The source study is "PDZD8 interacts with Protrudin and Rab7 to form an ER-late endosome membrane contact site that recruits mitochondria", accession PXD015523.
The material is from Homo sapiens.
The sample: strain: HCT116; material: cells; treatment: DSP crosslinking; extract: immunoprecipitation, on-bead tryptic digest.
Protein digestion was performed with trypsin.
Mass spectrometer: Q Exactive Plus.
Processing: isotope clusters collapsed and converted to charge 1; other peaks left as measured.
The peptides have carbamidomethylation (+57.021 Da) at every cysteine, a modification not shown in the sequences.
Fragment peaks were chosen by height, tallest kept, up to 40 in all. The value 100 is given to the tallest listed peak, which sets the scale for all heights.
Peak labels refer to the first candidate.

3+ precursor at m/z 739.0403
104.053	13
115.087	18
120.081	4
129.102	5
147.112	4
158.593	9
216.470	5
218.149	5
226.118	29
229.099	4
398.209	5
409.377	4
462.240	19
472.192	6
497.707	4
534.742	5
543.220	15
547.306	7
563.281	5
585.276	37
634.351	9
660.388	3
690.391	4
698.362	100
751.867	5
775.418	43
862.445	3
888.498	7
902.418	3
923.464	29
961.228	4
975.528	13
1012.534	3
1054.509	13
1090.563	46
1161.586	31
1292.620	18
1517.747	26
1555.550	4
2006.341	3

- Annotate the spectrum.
  104.053,Imm-M
129.102,y1-H2O
147.112,y1
218.149,y2
226.118,int. PQ
398.209,b7²⁺
462.240,b8²⁺
472.192,b4
543.220,int. PQMAD
547.306,y5
563.281,b10²⁺
585.276,b5
660.388,y6
698.362,b6
775.418,y7
888.498,y8
923.464,b8
975.528,y9
1054.509,b9
1090.563,y10
1161.586,y11
1292.620,y12
1517.747,y14

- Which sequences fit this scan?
  NGHYIIPQMADSLDLSELAK
Reliability: 99%
Next best: -

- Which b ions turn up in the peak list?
  b4, b5, b6, b7, b8, b9 and b10.

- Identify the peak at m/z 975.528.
  m/z: 975.528 | Ion: y9 | Description: the last 9 residues (SLDLSELAK), charge 1+